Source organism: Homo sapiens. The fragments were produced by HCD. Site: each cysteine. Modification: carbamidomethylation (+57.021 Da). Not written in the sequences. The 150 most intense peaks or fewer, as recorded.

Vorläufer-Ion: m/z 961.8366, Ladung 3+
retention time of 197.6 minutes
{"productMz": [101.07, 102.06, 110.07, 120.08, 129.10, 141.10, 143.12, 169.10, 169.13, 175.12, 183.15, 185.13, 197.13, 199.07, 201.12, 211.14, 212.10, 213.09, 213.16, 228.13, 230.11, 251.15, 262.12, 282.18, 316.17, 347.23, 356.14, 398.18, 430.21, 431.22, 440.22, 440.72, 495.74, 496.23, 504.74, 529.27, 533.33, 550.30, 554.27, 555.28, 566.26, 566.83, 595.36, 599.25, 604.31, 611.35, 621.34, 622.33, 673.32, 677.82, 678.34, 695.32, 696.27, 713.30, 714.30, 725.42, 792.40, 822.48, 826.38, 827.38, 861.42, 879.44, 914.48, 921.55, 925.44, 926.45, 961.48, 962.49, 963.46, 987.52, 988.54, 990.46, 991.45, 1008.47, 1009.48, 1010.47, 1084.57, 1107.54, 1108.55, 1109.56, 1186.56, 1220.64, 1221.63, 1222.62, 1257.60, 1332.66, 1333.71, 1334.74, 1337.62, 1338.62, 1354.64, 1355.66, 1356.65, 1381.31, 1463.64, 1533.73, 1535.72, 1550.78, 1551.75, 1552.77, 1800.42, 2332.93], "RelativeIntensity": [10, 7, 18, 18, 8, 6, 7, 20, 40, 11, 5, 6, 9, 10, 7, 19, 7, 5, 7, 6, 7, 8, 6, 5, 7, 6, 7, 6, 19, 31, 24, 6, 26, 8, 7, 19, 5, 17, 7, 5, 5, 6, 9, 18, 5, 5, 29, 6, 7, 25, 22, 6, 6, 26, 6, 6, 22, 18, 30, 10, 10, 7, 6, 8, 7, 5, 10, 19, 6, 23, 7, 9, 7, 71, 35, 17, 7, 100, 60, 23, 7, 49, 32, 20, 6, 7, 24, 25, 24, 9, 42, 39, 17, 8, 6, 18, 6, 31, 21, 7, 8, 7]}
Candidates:
1. HIADLAGNSEVILPVPAFNVINGGSHAGN, probability 99%
Mods: none
Chemical formula: C127H199N37O40
Backbone bonds with an ion: 17 of 28
Order taken from the database: H1-I2, A3-L5, G7-N8, P14-V15, F18-N19, G23-S25, H26-N29
Annotation: 398.18 = y4, 599.25 = y7, 713.30 = y8, 826.38 = y9, 925.44 = y10, 1186.56 = y12, 1257.60 = y13, 1354.64 = y14, 677.82 = y14²⁺, 1550.78 = y16, 251.15 = b2, 550.30 = b5, 621.34 = b6, 792.40 = b8, 879.44 = b9, 440.22 = b9²⁺, 1008.47 = b10, 504.74 = b10²⁺, 1107.54 = b11, 554.27 = b11²⁺, 1220.64 = b12, 1333.71 = b13, 696.27 = y8-NH3, 1337.62 = y14-NH3, 1533.73 = y16-NH3, 861.42 = b9-H2O, 431.22 = b9-H2O²⁺, 990.46 = b10-H2O, 991.45 = b10-NH3, 495.74 = b10-H2O²⁺, 496.23 = b10-NH3²⁺, 914.48 = b18-NH3²⁺, 141.10 = int(PA-CO), 169.10 = int(PA), 169.13 = int(PV-CO), 183.15 = int(LP-CO), 185.13 = int(IA), 197.13 = int(PV), 211.14 = int(LP), 213.16 = int(VI), 228.13 = int(IN), 262.12 = int(FN), 316.17 = int(PAF), 430.21 = int(PAFN), 529.27 = int(PAFNV), 102.06 = immonium E, 110.07 = immonium H, 120.08 = immonium F, 440.72 = b9²⁺ M+1, 714.30 = y8 M+1, 827.38 = y9 M+1, 926.45 = y10 M+1, 1009.48 = b10 M+1, 1108.55 = b11 M+1, 1109.56 = b11 M+2, 1338.62 = y14-NH3 M+1